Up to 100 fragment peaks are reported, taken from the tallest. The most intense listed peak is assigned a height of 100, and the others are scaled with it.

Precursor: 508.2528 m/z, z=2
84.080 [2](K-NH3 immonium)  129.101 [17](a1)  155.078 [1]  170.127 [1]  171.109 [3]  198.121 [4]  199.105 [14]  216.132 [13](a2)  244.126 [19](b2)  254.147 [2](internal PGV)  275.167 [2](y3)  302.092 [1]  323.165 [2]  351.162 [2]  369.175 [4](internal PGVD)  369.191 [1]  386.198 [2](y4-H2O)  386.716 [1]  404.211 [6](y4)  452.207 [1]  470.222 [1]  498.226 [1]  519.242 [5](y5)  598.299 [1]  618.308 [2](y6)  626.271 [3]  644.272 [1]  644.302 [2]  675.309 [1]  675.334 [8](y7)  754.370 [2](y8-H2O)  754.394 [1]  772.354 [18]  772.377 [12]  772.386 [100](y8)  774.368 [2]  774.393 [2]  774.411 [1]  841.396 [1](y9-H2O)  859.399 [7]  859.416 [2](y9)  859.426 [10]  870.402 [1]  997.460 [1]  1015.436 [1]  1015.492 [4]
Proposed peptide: (cam)-VSPGVDEGAK
Certainty: strong
Error: -7.0 ppm; Explained intensity: 64%; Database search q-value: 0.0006; Organism: Helicobacter pylori; Precursor neutral mass: 1014.491 Da

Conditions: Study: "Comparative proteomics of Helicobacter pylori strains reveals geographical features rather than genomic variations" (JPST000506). Sample details: organism: Helicobacter pylori. Protein cleavage by trypsin.